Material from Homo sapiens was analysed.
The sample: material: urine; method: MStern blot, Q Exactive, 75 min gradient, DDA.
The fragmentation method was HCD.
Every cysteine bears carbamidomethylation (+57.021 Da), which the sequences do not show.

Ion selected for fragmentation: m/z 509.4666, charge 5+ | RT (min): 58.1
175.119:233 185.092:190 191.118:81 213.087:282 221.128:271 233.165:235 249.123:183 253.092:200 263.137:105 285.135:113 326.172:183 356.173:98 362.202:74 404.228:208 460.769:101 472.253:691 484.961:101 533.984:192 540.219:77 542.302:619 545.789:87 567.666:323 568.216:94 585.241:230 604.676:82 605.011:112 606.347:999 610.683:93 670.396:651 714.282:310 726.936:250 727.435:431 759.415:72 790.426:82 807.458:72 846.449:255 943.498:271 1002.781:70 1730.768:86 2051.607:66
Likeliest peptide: AFHDNEETFLKKYLYEIARR 99%
Modifications: none | Molecular formula: C117H175N31O33 | Calculated mass: 2542.2969 Da | Error: -0.1 ppm | Matched intensity: 66% | Cleavages seen: 12 of 19 | From protein: Albumin (ALB, P02768)
Annotated peaks: y1 175.119, a2 191.118, int. TF-28 221.128, int. TF 249.123, int. HD 253.092, int. FH 285.135, b3 356.173, y6^2+ 404.228, y7^2+ 460.769, y11^3+ 484.961, y12^3+ 533.984, y8^2+ 542.302, y13^3+ 567.666, b5-17 568.216, b5 585.241, y9^2+ 606.347, y14^3+ 610.683, y10^2+ 670.396, b6 714.282, y11^2+ 726.936, y11^2+ M+1 727.435, y6-17 790.426